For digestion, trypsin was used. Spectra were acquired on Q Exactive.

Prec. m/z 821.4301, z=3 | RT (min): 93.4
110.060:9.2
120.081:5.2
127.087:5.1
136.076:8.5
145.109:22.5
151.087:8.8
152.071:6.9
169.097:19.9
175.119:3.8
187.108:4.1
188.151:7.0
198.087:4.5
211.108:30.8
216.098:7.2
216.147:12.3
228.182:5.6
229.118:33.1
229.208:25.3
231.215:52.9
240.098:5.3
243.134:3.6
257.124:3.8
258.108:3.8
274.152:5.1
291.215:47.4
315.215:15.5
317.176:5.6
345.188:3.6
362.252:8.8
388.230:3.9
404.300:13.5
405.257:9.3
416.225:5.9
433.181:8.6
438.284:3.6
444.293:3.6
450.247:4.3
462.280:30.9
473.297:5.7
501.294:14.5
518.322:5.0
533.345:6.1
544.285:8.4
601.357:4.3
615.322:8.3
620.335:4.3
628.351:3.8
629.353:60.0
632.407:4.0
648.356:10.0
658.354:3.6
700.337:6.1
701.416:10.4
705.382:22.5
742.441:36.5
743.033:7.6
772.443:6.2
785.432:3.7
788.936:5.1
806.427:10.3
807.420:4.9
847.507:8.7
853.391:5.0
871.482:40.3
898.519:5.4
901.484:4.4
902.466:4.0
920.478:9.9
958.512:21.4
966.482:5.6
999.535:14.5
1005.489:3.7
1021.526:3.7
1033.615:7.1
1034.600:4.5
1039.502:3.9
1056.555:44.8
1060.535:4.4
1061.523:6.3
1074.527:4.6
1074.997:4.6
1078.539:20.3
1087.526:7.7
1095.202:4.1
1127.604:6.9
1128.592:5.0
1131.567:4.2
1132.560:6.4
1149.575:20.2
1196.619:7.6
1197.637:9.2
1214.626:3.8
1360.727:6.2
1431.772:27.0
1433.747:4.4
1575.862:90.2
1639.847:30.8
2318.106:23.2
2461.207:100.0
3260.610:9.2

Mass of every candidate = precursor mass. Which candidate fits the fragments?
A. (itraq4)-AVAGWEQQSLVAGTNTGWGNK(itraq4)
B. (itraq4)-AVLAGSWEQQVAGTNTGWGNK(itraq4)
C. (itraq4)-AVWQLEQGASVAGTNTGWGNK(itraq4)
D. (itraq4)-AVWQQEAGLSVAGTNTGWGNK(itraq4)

Choice C ((itraq4)-AVWQLEQGASVAGTNTGWGNK(itraq4)). Totals of matched b and y ions: 15 for A, 15 for B, 21 for C and 17 for D.

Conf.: very high
Matched peaks:
145.109,tag ion
188.151,a1
198.087,internal-GAS-18
216.098,internal-GAS
216.147,b1
257.124,internal-QGA
291.215,y1
315.215,b2
388.230,y2-17
405.257,y2
462.280,y3
473.297,a3
501.294,b3
601.357,a4
629.353,b4
648.356,y4
705.382,y5
742.441,b5
806.427,y6
871.482,b6
902.466,y7-18
920.478,y7
999.535,b7
1021.526,y8
1056.555,b8
1060.535,y9-18
1061.523,y9-17
1074.527,y19^2
1078.539,y9
1127.604,b9
1131.567,y10-18
1132.560,y10-17
1149.575,y10
1196.619,b10-18
1214.626,b10